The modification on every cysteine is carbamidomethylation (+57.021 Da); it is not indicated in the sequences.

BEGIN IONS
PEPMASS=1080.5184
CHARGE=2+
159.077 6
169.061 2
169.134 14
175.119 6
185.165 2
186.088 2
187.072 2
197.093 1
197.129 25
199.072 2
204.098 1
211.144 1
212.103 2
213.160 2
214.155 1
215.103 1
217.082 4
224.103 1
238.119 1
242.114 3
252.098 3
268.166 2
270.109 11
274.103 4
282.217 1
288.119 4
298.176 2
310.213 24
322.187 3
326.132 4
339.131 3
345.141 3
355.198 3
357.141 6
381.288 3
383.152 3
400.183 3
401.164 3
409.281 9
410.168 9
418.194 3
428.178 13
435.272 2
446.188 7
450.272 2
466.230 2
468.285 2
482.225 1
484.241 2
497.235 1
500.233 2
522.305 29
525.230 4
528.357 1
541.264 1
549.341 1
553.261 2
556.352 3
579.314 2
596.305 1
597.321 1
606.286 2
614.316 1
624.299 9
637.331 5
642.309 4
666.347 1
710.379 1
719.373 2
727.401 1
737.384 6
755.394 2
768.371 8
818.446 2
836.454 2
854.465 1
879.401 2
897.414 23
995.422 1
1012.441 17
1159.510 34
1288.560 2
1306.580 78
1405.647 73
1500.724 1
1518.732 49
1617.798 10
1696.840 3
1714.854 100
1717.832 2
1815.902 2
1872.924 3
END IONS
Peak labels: y1 +R (175.119), y2 +F (322.187), y3 +L (435.272), y4 +S (522.305), y5 +D (637.331), y6 +M (768.371), y7 +E (897.414), y8 +D (1012.441), y9 +F (1159.510), y10 +F (1306.580), y11 +V (1405.647), y12 +I (1518.732), y13 +V (1617.798), y14 +P (1714.854), y15 +T (1815.902), y16 +G (1872.924), b2 +AS (159.077), b3 +E (288.119), b4 +G (345.141), b5 +T (446.188), b7 +PV (642.309), b8 +I (755.394), b9 +V (854.465), y7-H2O (879.401), y8-NH3 (995.422), y10-H2O (1288.560), y12-H2O (1500.724), y14-H2O (1696.840), b3-H2O (270.109), b5-H2O (428.178), b6-H2O (525.230), b7-H2O (624.299), b8-H2O (737.384), b9-H2O (836.454), a5 (418.194), a7 (614.316), a8 (727.401), EG-H2O internal (169.061), PV-CO internal (169.134), VI-CO internal (185.165), EG internal (187.072), PV internal (197.129), SE-H2O internal (199.072), VI internal (213.160), SE internal (217.082), SEG internal (274.103), TPV internal (298.176), PVI internal (310.213), GTPV internal (355.198), PVIV internal (409.281), PVIVF internal (556.352)
Proposed sequence: ASEGTPVIVFFDEMDSLFR, probability 99%
Modified residues: none
Chemical formula: C98H146N22O31S
Mass error: -1.0 ppm
Explained intensity: 88%
Protein's organism: Streptomyces rimosus

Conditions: The sample was taken from Streptomyces rimosus subsp. rimosus. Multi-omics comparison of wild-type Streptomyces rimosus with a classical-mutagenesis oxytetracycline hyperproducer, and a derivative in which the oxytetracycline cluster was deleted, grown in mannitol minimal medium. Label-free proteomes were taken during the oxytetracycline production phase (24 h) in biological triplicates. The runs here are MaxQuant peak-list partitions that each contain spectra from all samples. Peptides were produced with trypsin as the protease. The mass spectrometer used for acquisition was Q Exactive HF. Charge deconvolution was applied to those fragments whose charge was readable.